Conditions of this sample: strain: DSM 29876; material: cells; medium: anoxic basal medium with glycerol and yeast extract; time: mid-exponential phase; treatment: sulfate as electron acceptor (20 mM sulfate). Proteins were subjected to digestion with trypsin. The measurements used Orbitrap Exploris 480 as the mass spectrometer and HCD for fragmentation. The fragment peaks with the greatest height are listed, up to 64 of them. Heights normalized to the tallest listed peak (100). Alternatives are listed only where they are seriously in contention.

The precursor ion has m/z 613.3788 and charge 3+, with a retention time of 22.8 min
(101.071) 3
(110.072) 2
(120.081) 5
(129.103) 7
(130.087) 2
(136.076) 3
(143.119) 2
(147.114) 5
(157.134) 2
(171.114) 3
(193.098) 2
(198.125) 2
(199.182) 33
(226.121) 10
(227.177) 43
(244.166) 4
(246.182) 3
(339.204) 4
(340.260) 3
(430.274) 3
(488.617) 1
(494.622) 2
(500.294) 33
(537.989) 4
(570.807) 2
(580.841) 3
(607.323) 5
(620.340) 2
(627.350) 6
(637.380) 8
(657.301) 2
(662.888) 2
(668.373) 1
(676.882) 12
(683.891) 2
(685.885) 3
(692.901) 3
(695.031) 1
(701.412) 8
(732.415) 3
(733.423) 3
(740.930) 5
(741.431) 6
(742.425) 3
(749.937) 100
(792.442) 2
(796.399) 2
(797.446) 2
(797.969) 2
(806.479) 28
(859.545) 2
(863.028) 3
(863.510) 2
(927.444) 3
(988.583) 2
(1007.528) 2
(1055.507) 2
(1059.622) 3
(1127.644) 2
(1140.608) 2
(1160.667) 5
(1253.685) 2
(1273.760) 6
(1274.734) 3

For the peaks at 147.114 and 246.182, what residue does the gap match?
With a residue mass of 99.068, valine (V) matches the gap of 99.068.

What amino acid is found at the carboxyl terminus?
It is lysine (K).

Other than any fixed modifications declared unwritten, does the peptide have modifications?
No, none.

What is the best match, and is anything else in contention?
LIIPQLTAEKRSEIVK - 99%

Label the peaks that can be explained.
101.071: Q immonium; 129.103: y1-H2O; 130.087: y1-NH3; 147.114: y1; 198.125: int. PQ-CO; 199.182: a2; 226.121: int. PQ; 227.177: b2; 246.182: y2; 339.204: int. IPQ; 340.260: b3; 430.274: y7²⁺; 500.294: y13³⁺; 537.989: y14³⁺; 580.841: y10²⁺; 637.380: y11²⁺; 692.901: y12-NH3²⁺; 701.412: y12²⁺; 740.930: y13-H2O²⁺; 741.431: y13-NH3²⁺; 749.937: y13²⁺; 797.969: y14-NH3²⁺; 806.479: y14²⁺; 859.545: y7; 863.028: y15²⁺; 988.583: y8; 1059.622: y9; 1160.667: y10; 1273.760: y11